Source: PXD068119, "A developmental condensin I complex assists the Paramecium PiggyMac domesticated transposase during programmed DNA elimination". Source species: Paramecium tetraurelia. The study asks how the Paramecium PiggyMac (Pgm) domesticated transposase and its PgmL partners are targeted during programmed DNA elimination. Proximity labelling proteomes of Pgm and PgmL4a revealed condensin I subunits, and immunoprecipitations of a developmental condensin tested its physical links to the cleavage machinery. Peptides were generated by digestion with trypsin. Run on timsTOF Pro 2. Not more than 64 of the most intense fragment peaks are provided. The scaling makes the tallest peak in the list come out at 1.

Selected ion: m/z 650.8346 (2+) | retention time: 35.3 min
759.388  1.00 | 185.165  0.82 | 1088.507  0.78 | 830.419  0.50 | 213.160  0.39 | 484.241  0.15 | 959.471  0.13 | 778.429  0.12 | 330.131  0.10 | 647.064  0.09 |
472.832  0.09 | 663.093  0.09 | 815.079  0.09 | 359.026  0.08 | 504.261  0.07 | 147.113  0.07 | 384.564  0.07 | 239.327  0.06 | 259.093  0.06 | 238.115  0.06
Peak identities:
y1	147.11
a2	185.17
b2	213.16
int. EE	259.09
int. EEA	330.13
int. PSALD	484.24
y4	504.26
y7	759.39
y8	830.42
y9	959.47
y10	1088.51
Suggested sequence: VIEEAPSALDEK (0.99)
Molecular formula: C56H93N13O22 | Calculated mass: 1299.6558 Da | Precursor mass error: -0.9 ppm | Bond coverage: 6 of 11